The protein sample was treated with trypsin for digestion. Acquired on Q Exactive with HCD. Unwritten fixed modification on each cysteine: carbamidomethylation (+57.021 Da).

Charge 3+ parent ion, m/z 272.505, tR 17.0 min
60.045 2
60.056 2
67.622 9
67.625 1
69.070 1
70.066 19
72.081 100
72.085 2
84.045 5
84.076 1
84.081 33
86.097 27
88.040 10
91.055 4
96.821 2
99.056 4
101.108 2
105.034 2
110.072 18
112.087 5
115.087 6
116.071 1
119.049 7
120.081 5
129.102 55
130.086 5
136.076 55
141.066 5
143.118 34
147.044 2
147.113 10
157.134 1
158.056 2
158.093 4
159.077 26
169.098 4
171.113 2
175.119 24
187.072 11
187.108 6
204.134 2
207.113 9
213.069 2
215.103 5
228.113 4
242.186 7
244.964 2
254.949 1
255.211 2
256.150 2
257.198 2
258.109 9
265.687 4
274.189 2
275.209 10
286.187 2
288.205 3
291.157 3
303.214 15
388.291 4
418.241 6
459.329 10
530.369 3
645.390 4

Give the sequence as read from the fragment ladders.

The precursor is at m/z 272.505, its charge is 3+, and its neutral mass is 814.493 Da.

From a start of water plus a proton (19.018), the y ions read from the C-terminal end:
y1 147.113: +128.095 = K
y2 275.209: +128.096 = K
y3 388.291: +113.082 = L/I
y4 459.329: +71.038 = A
y5 530.369: +71.040 = A
y6 645.390: +115.021 = D
Subtract the last y ion from the whole peptide (MH+): 170.11 = possibly A + V, or G + L/I

What the steps support is (170.11 Da)DAALKK; they leave the rest open. Any L could be I.

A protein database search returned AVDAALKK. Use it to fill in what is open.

170.11 Da is AV, whose residues add up to 170.106.
Calculated mass 814.491 Da; observed 814.493 Da.

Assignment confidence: firm, 99%
Ion assignments: y1 147.113; y2 275.209; y3 388.291; y4 459.329; y5 530.369; y5²⁺ 265.687; y6 645.390; b2 171.113; y1-H2O 129.102; y1-NH3 130.086; y2-H2O 257.198; a2 143.118; int. DAA 258.109; imm(V) 72.081; imm(K-NH3) 84.081; imm(L/I) 86.097; imm(D) 88.040; imm(K) 101.108